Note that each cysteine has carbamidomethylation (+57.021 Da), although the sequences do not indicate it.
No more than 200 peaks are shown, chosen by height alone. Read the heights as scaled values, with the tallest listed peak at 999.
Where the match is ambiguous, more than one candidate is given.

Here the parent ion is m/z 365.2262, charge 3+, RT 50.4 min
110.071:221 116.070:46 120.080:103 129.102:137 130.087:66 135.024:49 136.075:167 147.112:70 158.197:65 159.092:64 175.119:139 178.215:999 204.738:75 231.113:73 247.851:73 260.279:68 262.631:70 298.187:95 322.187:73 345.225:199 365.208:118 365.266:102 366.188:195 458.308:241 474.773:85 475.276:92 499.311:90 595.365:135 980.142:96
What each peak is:
- 110.071: imm H
- 159.092: imm W
- 175.119: y(1)
- 298.187: y(5)^2
- 322.187: int(ALH)
- 345.225: y(3)
- 458.308: y(4)
- 474.773: y(8)-17^2
- 475.276: y(8)-17^2 isotope
- 595.365: y(5)
Top hit: KWALHIVAR
Certainty: firm
Molecular formula: C52H84N16O10
Error: +1.0 ppm
Intensity explained: 34%
Order taken from the database: K1-L4, V7-A8

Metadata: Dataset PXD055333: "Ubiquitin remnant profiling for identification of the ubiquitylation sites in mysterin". Species: Homo sapiens. Sample conditions: strain: HEK293T; material: cells; extract: K-ε-GG ubiquitin remnant peptide enrichment. Proteins were digested with trypsin. These are HCD spectra acquired on Orbitrap Fusion Lumos.